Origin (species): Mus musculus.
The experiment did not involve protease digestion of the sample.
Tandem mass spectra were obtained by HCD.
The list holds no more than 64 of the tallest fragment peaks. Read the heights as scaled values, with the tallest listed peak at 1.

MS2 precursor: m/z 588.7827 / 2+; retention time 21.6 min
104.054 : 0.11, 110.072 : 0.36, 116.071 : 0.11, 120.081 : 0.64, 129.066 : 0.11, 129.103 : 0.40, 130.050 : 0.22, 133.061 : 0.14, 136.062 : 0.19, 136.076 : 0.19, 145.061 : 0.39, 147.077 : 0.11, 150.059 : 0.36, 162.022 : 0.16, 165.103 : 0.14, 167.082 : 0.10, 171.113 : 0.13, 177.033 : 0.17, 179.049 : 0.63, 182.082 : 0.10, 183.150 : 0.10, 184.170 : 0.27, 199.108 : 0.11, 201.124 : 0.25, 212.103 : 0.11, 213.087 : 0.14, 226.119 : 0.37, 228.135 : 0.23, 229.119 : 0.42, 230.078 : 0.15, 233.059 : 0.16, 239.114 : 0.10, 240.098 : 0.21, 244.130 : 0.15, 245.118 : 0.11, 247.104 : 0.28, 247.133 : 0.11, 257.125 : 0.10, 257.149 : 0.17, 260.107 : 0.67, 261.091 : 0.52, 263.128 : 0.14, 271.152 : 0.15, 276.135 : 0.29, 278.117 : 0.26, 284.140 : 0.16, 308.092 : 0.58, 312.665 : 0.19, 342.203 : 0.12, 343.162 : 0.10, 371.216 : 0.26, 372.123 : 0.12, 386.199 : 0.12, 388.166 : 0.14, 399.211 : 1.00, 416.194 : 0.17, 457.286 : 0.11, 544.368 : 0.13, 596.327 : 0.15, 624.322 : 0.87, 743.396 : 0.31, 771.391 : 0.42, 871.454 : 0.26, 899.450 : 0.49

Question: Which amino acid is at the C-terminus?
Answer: The residue is methionine (M).

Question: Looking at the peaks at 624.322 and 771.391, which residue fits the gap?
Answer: The difference is 147.069, which corresponds to phenylalanine (F), residue mass 147.068.

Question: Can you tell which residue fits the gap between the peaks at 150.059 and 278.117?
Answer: The interval measures 128.058 and matches glutamine (Q), residue mass 128.059.

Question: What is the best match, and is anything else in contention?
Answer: RNQPQFQQM
Estimated confidence: 0.99

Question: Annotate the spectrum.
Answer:
104.054: Imm-M
120.081: Imm-F
150.059: y1
260.107: y2-H2O
261.091: y2-NH3
271.152: b2
278.117: y2
312.665: b5++
371.216: a3
386.199: b6++
388.166: y3-H2O
399.211: b3
596.327: a5
624.322: b5
743.396: a6
771.391: b6
871.454: a7
899.450: b7

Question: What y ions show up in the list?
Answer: y1 and y2.

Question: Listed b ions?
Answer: b2, b3, b5, b6 and b7.

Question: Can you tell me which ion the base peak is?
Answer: m/z 399.211 is labelled b3, which refers to the first 3 residues (RNQ), charge 1+.

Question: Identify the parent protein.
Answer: UV excision repair protein RAD23 homolog B (Rad23b, P54728), residues 280 to 288.